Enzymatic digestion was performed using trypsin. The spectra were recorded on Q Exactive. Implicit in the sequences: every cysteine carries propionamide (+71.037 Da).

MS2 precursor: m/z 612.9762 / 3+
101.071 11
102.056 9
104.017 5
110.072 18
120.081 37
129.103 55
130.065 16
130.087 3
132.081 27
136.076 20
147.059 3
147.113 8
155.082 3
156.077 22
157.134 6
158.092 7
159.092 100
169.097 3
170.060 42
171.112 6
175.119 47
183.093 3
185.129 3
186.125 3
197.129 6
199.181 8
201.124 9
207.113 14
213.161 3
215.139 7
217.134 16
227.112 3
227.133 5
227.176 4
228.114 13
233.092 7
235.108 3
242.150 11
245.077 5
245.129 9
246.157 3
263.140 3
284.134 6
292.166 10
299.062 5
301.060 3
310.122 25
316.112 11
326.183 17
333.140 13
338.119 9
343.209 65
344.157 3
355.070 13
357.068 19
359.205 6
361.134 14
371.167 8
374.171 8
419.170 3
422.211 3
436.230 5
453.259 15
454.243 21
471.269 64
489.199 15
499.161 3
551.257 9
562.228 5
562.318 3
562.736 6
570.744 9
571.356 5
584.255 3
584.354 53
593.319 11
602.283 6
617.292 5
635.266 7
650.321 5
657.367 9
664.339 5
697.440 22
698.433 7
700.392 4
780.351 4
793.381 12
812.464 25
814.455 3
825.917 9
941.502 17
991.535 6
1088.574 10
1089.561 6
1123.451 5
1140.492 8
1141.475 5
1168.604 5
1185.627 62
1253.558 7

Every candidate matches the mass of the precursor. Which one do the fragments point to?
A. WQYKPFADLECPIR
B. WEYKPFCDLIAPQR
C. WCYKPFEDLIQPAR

Option: C; peptide: WCYKPFEDLIQPAR. Ion types: b and y; matched: 2 for A, 9 for B and 17 for C.

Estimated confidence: 99%
Marked peaks: 175.119: y1+, 246.157: y2+, 343.209: y3+, 471.269: y4+, 584.354: y5+, 697.440: y6+, 812.464: y7+, 941.502: y8+, 1088.574: y9+, 1185.627: y10+, 593.319: y10++, 657.367: y11++, 825.917: y13++, 361.134: b2+, 1140.492: b8+, 570.744: b8++, 1253.558: b9+, 158.092: y1-NH3+, 326.183: y3-NH3+, 453.259: y4-H2O+, 454.243: y4-NH3+, 1168.604: y10-NH3+, 635.266: b4-NH3+, 1123.451: b8-NH3+, 562.228: b8-NH3++, 333.140: a2+, 169.097: internal PA, 199.181: internal LI-CO, 217.134: internal PF-CO, 227.176: internal LI, 242.150: internal IQ, 245.077: internal ED, 245.129: internal PF, 292.166: internal YK, 310.122: internal CY-CO, 338.119: internal CY, 374.171: internal PFE, 489.199: internal PFED, 602.283: internal PFEDL, 101.071: Imm-Q, 102.056: Imm-E, 120.081: Imm-F, 136.076: Imm-Y, 159.092: Imm-W